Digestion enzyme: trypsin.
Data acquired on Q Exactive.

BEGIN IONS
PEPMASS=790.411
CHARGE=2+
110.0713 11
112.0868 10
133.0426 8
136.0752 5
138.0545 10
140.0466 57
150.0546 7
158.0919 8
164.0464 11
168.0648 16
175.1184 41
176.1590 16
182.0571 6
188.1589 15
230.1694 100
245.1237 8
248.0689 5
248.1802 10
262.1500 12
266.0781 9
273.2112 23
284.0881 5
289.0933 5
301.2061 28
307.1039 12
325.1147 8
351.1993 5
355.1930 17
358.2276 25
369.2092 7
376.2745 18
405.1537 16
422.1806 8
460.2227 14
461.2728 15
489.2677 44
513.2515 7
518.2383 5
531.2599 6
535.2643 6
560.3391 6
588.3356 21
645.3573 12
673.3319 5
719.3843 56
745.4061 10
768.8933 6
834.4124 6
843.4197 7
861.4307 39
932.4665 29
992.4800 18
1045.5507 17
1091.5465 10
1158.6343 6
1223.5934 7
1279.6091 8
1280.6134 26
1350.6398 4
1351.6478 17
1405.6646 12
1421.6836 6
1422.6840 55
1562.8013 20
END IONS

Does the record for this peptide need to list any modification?
Yes, record a TMT 6/10/11-plex tag on the N-terminus and carbamidomethylation on C11.

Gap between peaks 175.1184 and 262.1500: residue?
For a gap of 87.0316, the match is serine (S), with residue mass 87.0320.

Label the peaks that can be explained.
175.1184 [y1]; 262.1500 [y2]; 422.1806 [y3]; 535.2643 [y4]; 719.3843 [y6]; 834.4124 [y7]; 992.4800 [y9]; 1091.5465 [y10]; 1279.6091 [y12]; 301.2061 [b1]; 358.2276 [b2]; 489.2677 [b3]; 588.3356 [b4]; 645.3573 [b5]; 861.4307 [b7]; 932.4665 [b8]; 1045.5507 [b9]; 1158.6343 [b10]; 158.0919 [y1-NH3]; 245.1237 [y2-NH3]; 405.1537 [y3-NH3]; 518.2383 [y4-NH3]; 843.4197 [b7-H2O]; 273.2112 [a1]; 461.2728 [a3]; 560.3391 [a4]; 248.0689 [int. C[+57.0215]S]; 112.0868 [Imm-R-NH3]; 133.0426 [Imm-C(cam)]; 230.1694 [tag ion]

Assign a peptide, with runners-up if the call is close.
{"[+229.1629]-AGMVGTDAIIC[+57.0215]SR": "firm, 99%"}

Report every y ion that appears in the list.
y1, y2, y3, y4, y6, y7, y9, y10 and y12.

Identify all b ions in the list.
b1, b2, b3, b4, b5, b7, b8, b9 and b10.